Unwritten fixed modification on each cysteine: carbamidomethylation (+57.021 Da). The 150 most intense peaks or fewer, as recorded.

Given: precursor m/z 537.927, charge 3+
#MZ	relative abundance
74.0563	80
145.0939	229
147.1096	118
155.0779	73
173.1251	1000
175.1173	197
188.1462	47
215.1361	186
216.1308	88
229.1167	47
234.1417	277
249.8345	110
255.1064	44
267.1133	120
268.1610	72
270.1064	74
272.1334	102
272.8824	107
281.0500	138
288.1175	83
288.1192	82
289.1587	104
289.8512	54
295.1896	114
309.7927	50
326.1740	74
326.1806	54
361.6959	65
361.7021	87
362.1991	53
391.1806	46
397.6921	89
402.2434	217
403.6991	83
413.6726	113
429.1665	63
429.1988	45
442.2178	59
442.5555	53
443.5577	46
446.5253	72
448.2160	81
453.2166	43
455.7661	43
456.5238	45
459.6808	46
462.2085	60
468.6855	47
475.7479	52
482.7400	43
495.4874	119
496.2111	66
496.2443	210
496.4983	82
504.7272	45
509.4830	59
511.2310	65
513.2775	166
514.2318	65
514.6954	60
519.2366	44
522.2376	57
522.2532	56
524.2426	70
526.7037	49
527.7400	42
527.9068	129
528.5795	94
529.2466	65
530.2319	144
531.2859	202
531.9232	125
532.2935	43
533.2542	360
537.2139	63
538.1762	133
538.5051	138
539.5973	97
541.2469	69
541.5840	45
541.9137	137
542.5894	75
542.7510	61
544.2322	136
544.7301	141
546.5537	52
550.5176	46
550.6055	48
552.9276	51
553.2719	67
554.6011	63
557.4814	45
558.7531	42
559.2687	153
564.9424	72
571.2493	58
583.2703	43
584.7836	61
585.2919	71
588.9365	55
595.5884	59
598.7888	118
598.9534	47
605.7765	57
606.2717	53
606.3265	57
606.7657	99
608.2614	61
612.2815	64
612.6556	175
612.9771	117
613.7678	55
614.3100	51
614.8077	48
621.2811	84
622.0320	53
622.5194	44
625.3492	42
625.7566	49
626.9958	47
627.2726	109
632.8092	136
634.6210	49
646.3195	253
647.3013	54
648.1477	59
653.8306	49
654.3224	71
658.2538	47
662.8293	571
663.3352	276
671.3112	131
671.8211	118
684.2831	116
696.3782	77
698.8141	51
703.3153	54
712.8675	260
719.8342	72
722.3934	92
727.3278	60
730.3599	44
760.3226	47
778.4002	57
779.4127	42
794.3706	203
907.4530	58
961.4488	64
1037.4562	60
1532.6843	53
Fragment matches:
a2: 145.0939
b2-H2O: 155.0779
y1: 175.1173
b3-H2O: 270.1064
y2-NH3: 272.1334
b3: 288.1192
y2: 289.1587
y3: 402.2434
y11 3+: 442.2178
y11 3+ M+1: 442.5555
y4-H2O: 513.2775
y8 2+: 529.2466
y4: 531.2859
p-H2O 3+: 531.9232
y4 M+1: 532.2935
y10 2+: 614.3100
y10 2+ M+1: 614.8077
y11-H2O 2+: 653.8306
y11-NH3 2+: 654.3224
y11 2+: 662.8293
y11 2+ M+1: 663.3352
Plausible peptides: {"TADPGLIFLDEINR + a calcium ion in place of two protons (+37.947 Da) (site open)": "40%"}
Neutral mass: 1610.759 Da

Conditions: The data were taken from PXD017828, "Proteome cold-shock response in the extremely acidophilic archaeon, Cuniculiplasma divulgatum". The sample was obtained from Cuniculiplasma divulgatum. Recorded for this sample: strain: S5 (JCM 30642T); material: cells; medium: modified DSMZ medium 88. The enzyme used for digestion was trypsin.